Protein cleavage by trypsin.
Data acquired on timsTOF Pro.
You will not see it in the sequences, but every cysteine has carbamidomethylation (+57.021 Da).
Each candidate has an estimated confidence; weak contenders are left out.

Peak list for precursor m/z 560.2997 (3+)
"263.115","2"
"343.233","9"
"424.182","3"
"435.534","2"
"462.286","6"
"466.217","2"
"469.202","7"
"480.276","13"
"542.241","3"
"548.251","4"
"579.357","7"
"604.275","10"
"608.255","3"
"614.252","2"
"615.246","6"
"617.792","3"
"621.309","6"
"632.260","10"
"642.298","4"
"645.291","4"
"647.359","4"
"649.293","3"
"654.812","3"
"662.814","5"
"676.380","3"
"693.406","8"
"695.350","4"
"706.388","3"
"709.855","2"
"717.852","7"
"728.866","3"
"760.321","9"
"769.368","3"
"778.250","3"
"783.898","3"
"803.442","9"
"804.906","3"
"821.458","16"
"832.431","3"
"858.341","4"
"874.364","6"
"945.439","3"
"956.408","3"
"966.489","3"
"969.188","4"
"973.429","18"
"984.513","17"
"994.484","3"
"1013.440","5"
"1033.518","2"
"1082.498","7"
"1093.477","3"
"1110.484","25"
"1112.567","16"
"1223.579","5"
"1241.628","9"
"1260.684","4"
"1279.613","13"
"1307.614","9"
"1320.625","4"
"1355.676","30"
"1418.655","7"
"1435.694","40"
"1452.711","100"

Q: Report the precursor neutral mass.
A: 1677.877 Da, where the mass equals 3 times (m/z − 1.00728).

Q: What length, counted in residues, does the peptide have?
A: 14 residues.

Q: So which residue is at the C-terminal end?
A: Lysine (K).

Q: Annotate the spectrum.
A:
  343.233 y3
  579.357 y5
  693.406 y6
  821.458 y7
  984.513 y8
  1112.567 y9
  1241.628 y10
  621.309 y10^2
  1355.676 y11
  1452.711 y12
  676.380 y6-NH3
  1435.694 y12-NH3
  717.852 y12-H2O^2
  1082.498 b9-H2O
  469.202 internal PNEQ
  632.260 internal PNEQY
  760.321 internal PNEQYQ

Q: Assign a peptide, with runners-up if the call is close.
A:
#1 LLPNEQYQNVHPVK [very high]

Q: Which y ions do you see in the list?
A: y3, y5, y6, y7, y8, y9, y10, y11 and y12.

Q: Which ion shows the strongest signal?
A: The signal at m/z 1452.711 is annotated y12: the last 12 residues (PNEQYQNVHPVK), charge 1+.

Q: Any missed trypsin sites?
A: None.

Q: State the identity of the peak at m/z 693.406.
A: m/z 693.406 corresponds to y6, i.e. the last 6 residues (NVHPVK), charge 1+.